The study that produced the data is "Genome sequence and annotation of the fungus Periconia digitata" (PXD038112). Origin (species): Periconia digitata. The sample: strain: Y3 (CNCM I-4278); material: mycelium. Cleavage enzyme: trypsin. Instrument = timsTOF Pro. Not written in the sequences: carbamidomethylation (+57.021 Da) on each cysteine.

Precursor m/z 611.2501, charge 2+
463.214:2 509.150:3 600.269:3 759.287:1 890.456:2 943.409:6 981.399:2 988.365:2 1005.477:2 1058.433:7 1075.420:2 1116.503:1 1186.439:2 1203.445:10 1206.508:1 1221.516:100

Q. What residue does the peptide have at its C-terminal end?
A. It is lysine (K).

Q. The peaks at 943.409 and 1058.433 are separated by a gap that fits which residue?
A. With a residue mass of 115.027, aspartate (D) matches the gap of 115.024.

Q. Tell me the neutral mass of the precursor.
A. It comes to 1220.486 Da, via (m/z − 1.00728) × 2.

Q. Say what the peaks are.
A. 463.21 = y4 | 600.27 = y5 | 943.41 = y8 | 1058.43 = y9 | 509.15 = b4 | 759.29 = b6 | 988.37 = b8

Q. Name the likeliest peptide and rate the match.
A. YDDDLHDNSK
Estimated probability: 99%
Not ruled out: nothing close

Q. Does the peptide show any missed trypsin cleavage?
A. Missed sites: 0.

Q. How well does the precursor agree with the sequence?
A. Calculation gives m/z 611.2546, hence an error of -7.3 ppm.

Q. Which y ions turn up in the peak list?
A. y4, y5, y8 and y9.